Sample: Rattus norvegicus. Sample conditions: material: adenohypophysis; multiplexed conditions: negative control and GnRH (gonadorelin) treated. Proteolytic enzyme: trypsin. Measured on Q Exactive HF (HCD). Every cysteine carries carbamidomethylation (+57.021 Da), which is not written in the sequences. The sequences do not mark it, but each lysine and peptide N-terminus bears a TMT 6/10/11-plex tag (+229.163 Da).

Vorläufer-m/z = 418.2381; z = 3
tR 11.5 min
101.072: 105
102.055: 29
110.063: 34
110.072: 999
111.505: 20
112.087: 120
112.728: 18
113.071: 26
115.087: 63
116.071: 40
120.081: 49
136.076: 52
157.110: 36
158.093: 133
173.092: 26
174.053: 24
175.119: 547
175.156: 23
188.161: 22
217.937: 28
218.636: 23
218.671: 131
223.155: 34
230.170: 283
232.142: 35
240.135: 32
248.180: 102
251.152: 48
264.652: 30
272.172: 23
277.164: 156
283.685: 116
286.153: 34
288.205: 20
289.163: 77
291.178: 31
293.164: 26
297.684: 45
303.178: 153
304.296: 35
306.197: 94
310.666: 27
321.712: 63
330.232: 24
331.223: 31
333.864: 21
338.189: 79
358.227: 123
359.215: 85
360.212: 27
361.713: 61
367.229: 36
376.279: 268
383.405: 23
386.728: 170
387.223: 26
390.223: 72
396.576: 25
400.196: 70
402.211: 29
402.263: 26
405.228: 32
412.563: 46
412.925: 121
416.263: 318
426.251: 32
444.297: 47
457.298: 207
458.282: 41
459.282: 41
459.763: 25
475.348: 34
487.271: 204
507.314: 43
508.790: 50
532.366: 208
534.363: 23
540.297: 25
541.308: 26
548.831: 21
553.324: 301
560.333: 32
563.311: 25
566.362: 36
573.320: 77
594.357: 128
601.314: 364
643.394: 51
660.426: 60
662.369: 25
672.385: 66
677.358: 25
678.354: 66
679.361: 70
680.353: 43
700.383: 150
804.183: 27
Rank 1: EQNVHIQR [almost certain]
Chemical formula: C50[13C]4H90N17[15N]O16; Calculated monoisotopic mass: 1251.6887 Da; Mass error: +3.0 ppm; Backbone bonds with an ion: 7 of 7; Observed mass: 1251.692 Da; Order not shown by the fragments: none
Peak annotations: 101.072 -> Q immonium, 102.055 -> E immonium, 110.072 -> H immonium, 112.087 -> R-NH3 immonium, 157.110 -> y1-H2O, 158.093 -> y1-NH3, 175.119 -> y1, 223.155 -> int. HI-CO, 230.170 -> tag ion, 251.152 -> int. HI, 277.164 -> y4++, 286.153 -> y2-NH3, 303.178 -> y2, 359.215 -> b1, 412.563 -> precursor-NH3+++, 416.263 -> y3, 459.282 -> a2, 487.271 -> b2, 553.324 -> y4, 573.320 -> a3, 601.314 -> b3, 672.385 -> a4, 700.383 -> b4